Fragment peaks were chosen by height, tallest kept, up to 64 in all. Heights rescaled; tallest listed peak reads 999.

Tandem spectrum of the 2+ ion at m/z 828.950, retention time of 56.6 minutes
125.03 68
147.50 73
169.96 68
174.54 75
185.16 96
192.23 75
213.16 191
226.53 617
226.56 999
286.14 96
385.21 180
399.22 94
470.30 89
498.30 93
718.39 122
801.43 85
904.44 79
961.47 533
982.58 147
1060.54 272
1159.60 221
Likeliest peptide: IVADVVVGADGVNSVSR
Reliability: 90%
PTMs: none
Intensity explained: 48%
Bond coverage: 7 of 16
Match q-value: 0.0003
Precursor neutral mass: 1655.885 Da
Matched peaks:
125.03 68 none
147.50 73 none
169.96 68 none
174.54 75 none
185.16 96 a2
192.23 75 none
213.16 191 b2
226.53 617 none
226.56 999 none
286.14 96 int. VAD
385.21 180 int. VADV
399.22 94 b4
470.30 89 a5
498.30 93 b5
718.39 122 y7
801.43 85 none
904.44 79 y9
961.47 533 y10
982.58 147 none
1060.54 272 y11
1159.60 221 y12

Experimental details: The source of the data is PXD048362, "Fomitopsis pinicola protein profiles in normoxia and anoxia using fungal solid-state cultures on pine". The sample comes from Fomitopsis pinicola. Digested with trypsin. Tandem mass spectra were obtained on Orbitrap Exploris 480.